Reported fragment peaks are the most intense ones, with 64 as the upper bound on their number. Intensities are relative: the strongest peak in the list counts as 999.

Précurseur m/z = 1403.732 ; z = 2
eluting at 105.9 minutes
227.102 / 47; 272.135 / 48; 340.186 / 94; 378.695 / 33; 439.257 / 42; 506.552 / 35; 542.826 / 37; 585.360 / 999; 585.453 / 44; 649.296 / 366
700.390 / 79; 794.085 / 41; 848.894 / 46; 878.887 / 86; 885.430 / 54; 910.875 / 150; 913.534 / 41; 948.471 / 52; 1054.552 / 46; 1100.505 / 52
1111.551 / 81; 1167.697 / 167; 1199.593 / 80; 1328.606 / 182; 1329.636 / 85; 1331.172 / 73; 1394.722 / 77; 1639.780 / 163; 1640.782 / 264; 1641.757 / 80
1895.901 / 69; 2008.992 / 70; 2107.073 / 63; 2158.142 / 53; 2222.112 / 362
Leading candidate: RDYVDHVSQVEPVDGVVLVDPELVK
Match probability: 90%
Chemical formula: C125H200N32O41 | Calculated monoisotopic mass: 2805.4549 Da | Explained intensity: 78% | Bonds covered: 10 of 24 | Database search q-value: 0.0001 | Source protein: S-arrestin (Sag, P20443) | Protein positions: 30-54 | Organism: Mus musculus | Observed mass: 2805.449 Da | Order taken from the database: R1-D2, Y3-D5, H6-V7, S8-Q9, P12-D14, V16-V19, P21-K25
Interpreted peaks:
585.360,y5
700.390,y6
1167.697,y11
2158.142,y20
272.135,b2
649.296,b5
885.430,b7
1100.505,b9
1199.593,b10
1328.606,b11
1639.780,b14
848.894,b15++
2107.073,b19
2222.112,b20
1111.551,b20++
1394.722,prec-H2O++
227.102,EP internal
340.186,PEL internal
439.257,PELV internal
1640.782,b14 13C

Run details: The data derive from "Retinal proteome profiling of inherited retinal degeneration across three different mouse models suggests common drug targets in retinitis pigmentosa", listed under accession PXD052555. Sample origin: Mus musculus. The sample was digested using trypsin. Precursors were fragmented using HCD; instrument: Q Exactive.